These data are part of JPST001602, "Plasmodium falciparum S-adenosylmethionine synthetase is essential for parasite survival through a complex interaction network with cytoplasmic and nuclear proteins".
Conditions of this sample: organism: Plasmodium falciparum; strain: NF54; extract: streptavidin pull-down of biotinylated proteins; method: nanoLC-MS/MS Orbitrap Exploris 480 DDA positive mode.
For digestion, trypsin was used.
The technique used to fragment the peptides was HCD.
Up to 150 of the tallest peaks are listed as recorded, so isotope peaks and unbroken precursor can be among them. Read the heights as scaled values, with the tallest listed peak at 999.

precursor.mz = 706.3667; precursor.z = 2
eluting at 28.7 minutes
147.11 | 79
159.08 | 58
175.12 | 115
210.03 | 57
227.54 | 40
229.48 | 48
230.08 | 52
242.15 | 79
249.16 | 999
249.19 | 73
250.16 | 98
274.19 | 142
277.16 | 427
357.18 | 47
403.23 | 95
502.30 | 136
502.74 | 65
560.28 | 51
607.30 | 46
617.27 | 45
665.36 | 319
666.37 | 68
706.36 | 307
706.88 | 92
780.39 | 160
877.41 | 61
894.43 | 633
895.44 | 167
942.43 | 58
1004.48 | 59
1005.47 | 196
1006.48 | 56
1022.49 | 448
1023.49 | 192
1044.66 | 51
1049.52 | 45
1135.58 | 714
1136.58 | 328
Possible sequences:
1. YILQNDYVEVR	99%
Elemental formula: C64H98N16O20
Calculated mass: 1410.7143 Da
Matched intensity: 80%
Cleavages seen: 9 of 10
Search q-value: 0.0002
Observed mass: 1410.719 Da
Fragment matches: 175.12 y1 | 230.08 int. ND | 242.15 int. LQ | 249.16 a2 | 250.16 a2 isotope | 274.19 y2 | 277.16 b2 | 403.23 y3 | 502.30 y4 | 502.74 y8-H2O^2 | 665.36 y5 | 780.39 y6 | 877.41 y7-NH3 | 894.43 y7 | 895.44 y7 isotope | 1004.48 y8-H2O | 1005.47 y8-NH3 | 1006.48 y8-NH3 isotope | 1022.49 y8 | 1135.58 y9 | 1136.58 y9 isotope